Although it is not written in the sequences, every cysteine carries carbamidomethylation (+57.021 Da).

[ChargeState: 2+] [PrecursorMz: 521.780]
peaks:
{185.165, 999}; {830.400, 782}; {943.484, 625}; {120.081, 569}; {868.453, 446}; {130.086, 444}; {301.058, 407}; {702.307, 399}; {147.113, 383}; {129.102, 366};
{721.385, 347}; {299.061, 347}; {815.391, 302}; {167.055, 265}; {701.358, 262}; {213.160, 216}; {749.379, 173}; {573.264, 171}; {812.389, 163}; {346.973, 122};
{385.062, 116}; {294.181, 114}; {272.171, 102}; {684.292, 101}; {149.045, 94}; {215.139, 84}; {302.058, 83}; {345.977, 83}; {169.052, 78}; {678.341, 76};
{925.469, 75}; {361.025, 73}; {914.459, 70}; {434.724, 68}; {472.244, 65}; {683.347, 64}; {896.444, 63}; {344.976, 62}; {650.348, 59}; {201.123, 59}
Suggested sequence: VLENSLAFK + a sodium ion in place of a proton (+21.982 Da) (site open)
Confidence: 90%
Taxon: Rattus norvegicus
Ion assignments: 120.08 [F immonium], 129.10 [y1-H2O], 130.09 [y1-NH3], 147.11 [y1], 185.17 [a2], 201.12 [internal SL], 213.16 [b2], 294.18 [y2], 472.24 [y8++], 650.35 [a6], 678.34 [b6], 721.39 [a7], 749.38 [b7], 812.39 [y7-H2O], 830.40 [y7], 868.45 [a8], 896.44 [b8], 925.47 [y8-H2O], 943.48 [y8]

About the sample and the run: Biological source: Rattus norvegicus. Sample conditions: method: nanoLC-MS/MS, data-dependent acquisition, label-free. Proteins were digested with trypsin.